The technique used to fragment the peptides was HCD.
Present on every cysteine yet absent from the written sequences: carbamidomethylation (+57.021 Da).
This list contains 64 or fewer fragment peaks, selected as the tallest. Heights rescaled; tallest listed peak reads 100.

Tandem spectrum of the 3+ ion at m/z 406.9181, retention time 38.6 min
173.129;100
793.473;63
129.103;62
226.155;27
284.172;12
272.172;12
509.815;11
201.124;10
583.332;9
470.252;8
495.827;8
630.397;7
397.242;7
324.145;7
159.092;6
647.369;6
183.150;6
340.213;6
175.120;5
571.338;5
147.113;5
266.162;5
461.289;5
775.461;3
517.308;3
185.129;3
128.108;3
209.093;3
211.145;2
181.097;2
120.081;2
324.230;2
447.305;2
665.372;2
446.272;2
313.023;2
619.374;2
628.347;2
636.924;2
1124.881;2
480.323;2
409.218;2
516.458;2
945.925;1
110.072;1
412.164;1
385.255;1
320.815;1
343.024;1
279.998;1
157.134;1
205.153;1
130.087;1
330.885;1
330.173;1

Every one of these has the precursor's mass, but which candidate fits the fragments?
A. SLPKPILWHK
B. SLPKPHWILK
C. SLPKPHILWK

A fits best.

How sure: 99%
Ions assigned: 147.11: y1, 284.17: y2, 470.25: y3, 583.33: y4, 793.47: y6, 397.24: y6 2+, 461.29: y7 2+, 509.82: y8 2+, 340.21: y8 3+, 201.12: b2, 129.10: y1-H2O, 130.09: y1-NH3, 266.16: y2-H2O, 173.13: a2, 183.15: int. LP-CO, 211.15: int. LP, 226.16: int. PK, 324.15: int. WH, 324.23: int. PIL, 647.37: int. PILWH, 110.07: immonium H, 159.09: immonium W